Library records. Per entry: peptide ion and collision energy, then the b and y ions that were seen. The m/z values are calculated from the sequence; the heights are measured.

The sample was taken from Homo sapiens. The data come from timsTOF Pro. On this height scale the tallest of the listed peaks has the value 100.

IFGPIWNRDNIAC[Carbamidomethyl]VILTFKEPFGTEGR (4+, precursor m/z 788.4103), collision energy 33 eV
#1 318.181 ... 100 "b(3)"
#2 382.190 ... 47 "y(7)++"
#3 528.318 ... 15 "b(5)"
#4 550.288 ... 37 "b(9)++"
#5 584.293 ... 66 "y(10)++"
#6 634.817 ... 18 "y(11)++"
#7 663.851 ... 29 "b(11)++"
#8 691.359 ... 68 "y(12)++"
#9 747.901 ... 29 "y(13)++"
#10 763.373 ... 52 "y(7)"
#11 797.435 ... 27 "y(14)++"
#12 877.451 ... 17 "y(15)++"
#13 892.416 ... 32 "y(8)"
#14 912.969 ... 21 "y(16)++"
#15 1020.511 ... 45 "y(9)"
#16 1026.533 ... 65 "y(18)++"
#17 1084.046 ... 19 "y(19)++"
#18 1167.579 ... 23 "y(10)"
#19 1213.611 ... 28 "b(10)"
#20 1326.695 ... 31 "b(11)"
#21 1381.711 ... 24 "y(12)"
#22 1397.732 ... 26 "b(12)"

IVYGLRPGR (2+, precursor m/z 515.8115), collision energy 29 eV
#1 329.193 ... 65 "y(3)"
#2 546.329 ... 16 "b(5)"
#3 655.400 ... 100 "y(6)"
#4 702.430 ... 62 "b(6)"
#5 818.463 ... 51 "y(7)"
#6 856.504 ... 13 "b(8)"

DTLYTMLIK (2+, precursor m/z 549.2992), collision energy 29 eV
#1 217.082 ... 80 "b(2)"
#2 260.197 ... 66 "y(2)"
#3 504.321 ... 31 "y(4)"
#4 605.369 ... 100 "y(5)"
#5 768.432 ... 45 "y(6)"
#6 881.516 ... 21 "y(7)"

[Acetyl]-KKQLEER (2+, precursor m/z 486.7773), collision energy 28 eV
#1 304.162 ... 100 "y(2)"
#2 427.266 ... 59 "b(3)"
#3 433.204 ... 57 "y(3)"
#4 540.350 ... 75 "b(4)"
#5 546.288 ... 75 "y(4)"
#6 669.393 ... 59 "b(5)"
#7 674.347 ... 61 "y(5)"

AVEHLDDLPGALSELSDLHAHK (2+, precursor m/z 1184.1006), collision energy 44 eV
#1 550.298 ... 84 "b(5)"
#2 605.352 ... 62 "y(5)"
#3 665.325 ... 100 "b(6)"
#4 780.352 ... 45 "b(7)"
#5 807.411 ... 31 "y(7)"
#6 893.436 ... 16 "b(8)"
#7 920.495 ... 69 "y(8)"
#8 1118.548 ... 19 "b(11)"
#9 1136.569 ... 17 "y(10)"
#10 1377.712 ... 22 "y(13)"
#11 1447.706 ... 17 "b(14)"

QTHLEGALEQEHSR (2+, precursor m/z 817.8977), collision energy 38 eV
#1 367.172 ... 61 "b(3)"
#2 399.210 ... 88 "y(3)"
#3 480.257 ... 100 "b(4)"
#4 528.253 ... 45 "y(4)"
#5 609.299 ... 30 "b(5)"
#6 656.311 ... 95 "y(5)"
#7 666.321 ... 34 "b(6)"
#8 737.358 ... 70 "b(7)"
#9 785.354 ... 30 "y(6)"
#10 850.442 ... 58 "b(8)"
#11 898.438 ... 73 "y(7)"
#12 969.475 ... 81 "y(8)"
#13 979.484 ... 31 "b(9)"
#14 1026.496 ... 62 "y(9)"
#15 1155.539 ... 52 "y(10)"
#16 1236.585 ... 14 "b(11)"
#17 1268.623 ... 44 "y(11)"
#18 1373.644 ... 34 "b(12)"

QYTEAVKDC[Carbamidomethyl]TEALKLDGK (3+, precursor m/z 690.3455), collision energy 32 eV
#1 204.134 ... 33 "y(2)"
#2 372.734 ... 67 "y(7)++"
#3 393.177 ... 13 "b(3)"
#4 560.340 ... 64 "y(5)"
#5 567.795 ... 100 "y(10)++"
#6 593.257 ... 64 "b(5)"
#7 625.308 ... 51 "y(11)++"
#8 744.461 ... 12 "y(7)"
#9 774.409 ... 56 "y(14)++"
#10 838.930 ... 36 "y(15)++"
#11 889.454 ... 24 "y(16)++"
#12 933.451 ... 29 "b(16)++"
#13 1134.582 ... 12 "y(10)"

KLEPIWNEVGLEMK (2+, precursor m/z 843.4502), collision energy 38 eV
#1 278.153 ... 15 "y(2)"
#2 371.229 ... 42 "b(3)"
#3 407.196 ... 61 "y(3)"
#4 520.280 ... 32 "y(4)"
#5 577.301 ... 90 "y(5)"
#6 676.370 ... 49 "y(6)"
#7 767.445 ... 46 "b(6)"
#8 919.455 ... 75 "y(8)"
#9 1105.535 ... 15 "y(9)"
#10 1109.599 ... 17 "b(9)"
#11 1218.619 ... 17 "y(10)"
#12 1279.704 ... 32 "b(11)"
#13 1315.672 ... 58 "y(11)"
#14 1408.747 ... 17 "b(12)"
#15 1444.714 ... 80 "y(12)"
#16 1539.788 ... 69 "b(13)"
#17 1557.798 ... 100 "y(13)"

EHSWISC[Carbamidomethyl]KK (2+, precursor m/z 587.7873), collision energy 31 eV
#1 267.109 ... 70 "b(2)"
#2 435.238 ... 100 "y(3)"
#3 522.270 ... 93 "y(4)"
#4 540.220 ... 79 "b(4)"
#5 635.354 ... 84 "y(5)"
#6 908.466 ... 88 "y(7)"
#7 1028.462 ... 32 "b(8)"

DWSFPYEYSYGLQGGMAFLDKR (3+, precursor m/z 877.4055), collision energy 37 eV
#1 302.114 ... 13 "b(2)"
#2 389.146 ... 35 "b(3)"
#3 853.422 ... 87 "y(15)++"
#4 880.471 ... 87 "y(7)"
#5 917.943 ... 66 "y(16)++"
#6 994.514 ... 31 "y(9)"
#7 1048.001 ... 69 "y(18)++"
#8 1165.052 ... 100 "y(20)++"
#9 1292.678 ... 62 "y(12)"
#10 1542.773 ... 31 "y(14)"

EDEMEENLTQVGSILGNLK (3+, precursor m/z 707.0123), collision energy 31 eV
#1 374.119 ... 68 "b(3)"
#2 374.240 ... 92 "y(3)"
#3 431.261 ... 87 "y(4)"
#4 505.160 ... 28 "b(4)"
#5 544.345 ... 32 "y(5)"
#6 744.461 ... 36 "y(7)"
#7 801.483 ... 57 "y(8)"
#8 807.938 ... 59 "y(15)++"
#9 877.288 ... 76 "b(7)"
#10 900.551 ... 87 "y(9)"
#11 1028.610 ... 100 "y(10)"
#12 1129.658 ... 27 "y(11)"

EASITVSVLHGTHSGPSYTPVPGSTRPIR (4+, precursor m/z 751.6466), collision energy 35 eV
#1 288.119 ... 56 "b(3)"
#2 401.203 ... 19 "b(4)"
#3 442.259 ... 100 "y(8)++"
#4 502.251 ... 71 "b(5)"
#5 540.320 ... 50 "y(10)++"
#6 590.844 ... 70 "y(11)++"
#7 598.320 ... 29 "b(12)++"
#8 666.849 ... 38 "b(13)++"
#9 672.375 ... 46 "y(12)++"
#10 710.365 ... 20 "b(14)++"
#11 715.891 ... 42 "y(13)++"
#12 792.928 ... 99 "y(15)++"
#13 836.444 ... 21 "y(16)++"
#14 883.511 ... 29 "y(8)"
#15 904.974 ... 51 "y(17)++"
#16 984.008 ... 58 "y(19)++"
#17 1037.563 ... 42 "b(10)"
#18 1052.538 ... 50 "y(20)++"
#19 1094.584 ... 8 "b(11)"
#20 1109.080 ... 44 "y(21)++"
#21 1109.561 ... 35 "b(22)++"
#22 1251.664 ... 42 "y(24)++"
#23 1430.775 ... 9 "y(13)"